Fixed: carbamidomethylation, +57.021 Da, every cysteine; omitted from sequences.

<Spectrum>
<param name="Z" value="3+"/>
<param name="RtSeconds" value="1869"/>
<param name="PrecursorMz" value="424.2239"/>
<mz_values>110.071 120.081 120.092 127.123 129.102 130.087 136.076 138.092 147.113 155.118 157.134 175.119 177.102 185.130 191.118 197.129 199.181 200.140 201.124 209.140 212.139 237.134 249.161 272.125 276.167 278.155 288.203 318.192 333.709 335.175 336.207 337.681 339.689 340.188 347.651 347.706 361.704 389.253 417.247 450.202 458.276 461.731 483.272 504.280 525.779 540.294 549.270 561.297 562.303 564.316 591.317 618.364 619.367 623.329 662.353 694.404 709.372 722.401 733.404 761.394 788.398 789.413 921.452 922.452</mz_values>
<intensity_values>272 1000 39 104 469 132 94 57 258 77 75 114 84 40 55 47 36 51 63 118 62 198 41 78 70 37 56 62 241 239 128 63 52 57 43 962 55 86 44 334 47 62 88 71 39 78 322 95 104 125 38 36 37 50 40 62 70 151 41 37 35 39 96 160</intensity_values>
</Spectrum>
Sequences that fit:
1. HVVFGT[Dehydrated]VVDGMK [strong, 90%]
Modifications: dehydration on T6
Mass error: -3.2 ppm
Matched intensity: 52%
Cleavages seen: 10 of 11
Neutral mass: 1269.650 Da
Fragment assignments: imm F 120.08; y1-H2O 129.10; y4 450.20; y5 549.27; imm H 110.07; y1 147.11; y3 335.18; b2 237.13; b7 722.40; y1-NH3 130.09; b3 336.21; a2 209.14; b4 483.27; b5 540.29; int VDG 272.13; a7 694.40; b3-H2O 318.19; b7^2 361.70; b6 623.33; y2 278.16; y8 788.40

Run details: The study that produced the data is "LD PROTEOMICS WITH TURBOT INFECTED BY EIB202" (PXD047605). The sample material stems from Scophthalmus maximus. The sample: material: liver lipid droplets; time: 48 hours post-injection; treatment: PBS injection (control). The protease used was trypsin. The instrument was Q Exactive HF, and the fragmentation method was HCD.